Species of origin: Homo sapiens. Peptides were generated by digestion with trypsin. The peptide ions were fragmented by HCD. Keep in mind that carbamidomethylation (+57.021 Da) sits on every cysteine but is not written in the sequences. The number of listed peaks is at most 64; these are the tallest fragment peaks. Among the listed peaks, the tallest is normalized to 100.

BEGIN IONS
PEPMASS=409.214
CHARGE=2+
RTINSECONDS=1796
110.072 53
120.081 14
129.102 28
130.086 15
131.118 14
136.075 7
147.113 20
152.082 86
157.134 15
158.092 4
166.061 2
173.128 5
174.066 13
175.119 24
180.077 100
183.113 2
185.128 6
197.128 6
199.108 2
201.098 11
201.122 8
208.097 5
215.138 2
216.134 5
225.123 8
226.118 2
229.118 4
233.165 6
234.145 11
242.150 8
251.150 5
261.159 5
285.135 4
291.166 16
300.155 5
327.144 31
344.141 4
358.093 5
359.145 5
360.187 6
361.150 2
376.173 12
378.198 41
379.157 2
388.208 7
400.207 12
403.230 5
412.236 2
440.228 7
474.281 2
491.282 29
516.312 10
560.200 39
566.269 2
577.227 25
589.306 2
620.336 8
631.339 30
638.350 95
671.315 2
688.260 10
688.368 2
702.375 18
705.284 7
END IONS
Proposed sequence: (ac)-HFLSGSK - firm, 99%
PTMs: acetylation on the N-terminus | Formula: C37H56N10O11 | Theoretical neutral mass: 816.4130 Da | Explained intensity: 65% | Cleavages seen: 6 of 6 | Protein: DNA polymerase subunit gamma-2 (POLG2, Q9UHN1) | Measured neutral mass: 816.413 Da | Residues whose order the peaks leave open: none
Ions assigned: y1 = 147.113; y2 = 234.145; y3 = 291.166; y4 = 378.198; y5 = 491.282; y6 = 638.350; b1 = 180.077; b2 = 327.144; b3 = 440.228; b6 = 671.315; y1-H2O = 129.102; y1-NH3 = 130.086; y2-H2O = 216.134; y4-H2O = 360.187; y6-H2O = 620.336; b5-H2O = 566.269; a1 = 152.082; a3 = 412.236; precursor-H2O(2+) = 400.207; int LS-CO = 173.128; int LS-H2O = 183.113; int LS = 201.122; int FL-CO = 233.165; int FL = 261.159; immonium H = 110.072; immonium F = 120.081